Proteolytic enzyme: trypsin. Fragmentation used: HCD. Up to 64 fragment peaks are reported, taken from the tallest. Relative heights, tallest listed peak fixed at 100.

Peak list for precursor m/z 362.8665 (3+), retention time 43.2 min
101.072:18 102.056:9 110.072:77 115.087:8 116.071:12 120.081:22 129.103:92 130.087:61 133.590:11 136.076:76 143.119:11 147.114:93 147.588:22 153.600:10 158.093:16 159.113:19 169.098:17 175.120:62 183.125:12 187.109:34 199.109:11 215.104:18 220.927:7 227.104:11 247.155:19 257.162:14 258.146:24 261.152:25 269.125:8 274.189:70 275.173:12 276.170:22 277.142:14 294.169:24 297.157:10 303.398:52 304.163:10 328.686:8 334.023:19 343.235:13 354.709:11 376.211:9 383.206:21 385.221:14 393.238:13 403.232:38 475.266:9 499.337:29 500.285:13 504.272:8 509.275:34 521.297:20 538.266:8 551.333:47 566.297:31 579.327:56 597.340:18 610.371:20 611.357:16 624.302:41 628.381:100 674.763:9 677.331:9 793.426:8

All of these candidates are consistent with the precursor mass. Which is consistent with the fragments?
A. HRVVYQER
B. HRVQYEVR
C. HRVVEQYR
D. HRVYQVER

B

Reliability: 99%
Assignments: 110.072 immonium H, 136.076 immonium Y, 274.189 y2, 175.120 y1, 403.232 y3, 566.297 y4, 261.152 b4^2, 294.169 b2, 147.588 b2^2, 521.297 b4, 101.072 immonium Q, 158.093 y1-17, 277.142 b2-17, 385.221 y3-18, 257.162 y2-17, 393.238 b3, 475.266 y7^2, 677.331 y5-17, 102.056 immonium E, 376.211 b3-17, 504.272 b4-17, 793.426 y6